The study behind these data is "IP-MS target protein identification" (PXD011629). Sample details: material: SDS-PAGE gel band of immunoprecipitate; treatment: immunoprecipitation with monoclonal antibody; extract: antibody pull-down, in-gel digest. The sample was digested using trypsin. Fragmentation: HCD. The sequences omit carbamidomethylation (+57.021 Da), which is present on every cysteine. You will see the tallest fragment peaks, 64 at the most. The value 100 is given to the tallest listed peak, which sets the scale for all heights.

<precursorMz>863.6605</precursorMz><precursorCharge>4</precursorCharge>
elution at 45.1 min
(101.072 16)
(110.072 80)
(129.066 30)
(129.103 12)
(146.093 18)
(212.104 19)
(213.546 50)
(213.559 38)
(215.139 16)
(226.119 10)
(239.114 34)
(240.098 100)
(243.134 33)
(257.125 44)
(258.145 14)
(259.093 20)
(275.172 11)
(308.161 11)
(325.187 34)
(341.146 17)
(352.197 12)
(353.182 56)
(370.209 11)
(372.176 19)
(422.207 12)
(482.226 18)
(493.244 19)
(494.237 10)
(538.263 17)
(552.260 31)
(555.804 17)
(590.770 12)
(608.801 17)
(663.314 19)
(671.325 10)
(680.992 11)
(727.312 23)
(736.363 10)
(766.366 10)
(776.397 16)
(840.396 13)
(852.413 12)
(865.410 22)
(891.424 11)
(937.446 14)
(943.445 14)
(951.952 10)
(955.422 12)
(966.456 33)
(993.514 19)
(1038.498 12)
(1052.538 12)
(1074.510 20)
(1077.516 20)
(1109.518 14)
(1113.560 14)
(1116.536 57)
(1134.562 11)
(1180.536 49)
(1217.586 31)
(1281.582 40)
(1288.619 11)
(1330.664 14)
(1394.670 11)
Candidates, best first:
* QQIEELENHLATQANNSHITPQDLSM[Oxidation]AM[Oxidation]QK (fairly confident)
Modified residues: oxidation on M26 and oxidation on M28
Chemical formula: C142H231N43O53S2
Mass error: -0.4 ppm
Share of listed intensity explained: 72%
Bonds covered: 13 of 29
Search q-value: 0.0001
Source protein: Nucleoporin p58/p45 (NUP58, Q9BVL2)
Protein positions: 362-391
Species: Homo sapiens
Neutral mass: 3450.613 Da
Residues whose order the peaks leave open: E4-L10, A11-S17, P21-Q22, S25-M26, Q29-K30
Peak labels: a1 (101.072) | immonium H (110.072) | y1-H2O (129.103) | internal-IT (215.139) | internal-PQ (226.119) | b2-H2O (239.114) | b2-NH3 (240.098) | internal-IE (243.134) | b2 (257.125) | y2-NH3 (258.145) | internal-EE (259.093) | y2 (275.172) | internal-PQD (341.146) | b3-H2O (352.197) | b3-NH3 (353.182) | b3 (370.209) | internal-IEE (372.176) | y3 (422.207) | b4-NH3 (482.226) | y4 (493.244) | internal-LENH (494.237) | b9-H2O^2+ (552.260) | y10^2+ (590.770) | b10-H2O^2+ (608.801) | y6-CH4SO (663.314) | y6 (727.312) | y13^2+ (766.366) | y7-CH4SO (776.397) | y7 (840.396) | b7-H2O (852.413) | y8-CH4SO (891.424) | b17-H2O^2+ (951.952) | y8 (955.422) | b8-H2O (966.456) | b19-NH3^2+ (1077.516) | y20^2+ (1109.518) | y10-CH4SO (1116.536) | y10 (1180.536) | b10-NH3 (1217.586) | y11 (1281.582) | b11-NH3 (1288.619) | y12-CH4SO (1330.664) | y12 (1394.670)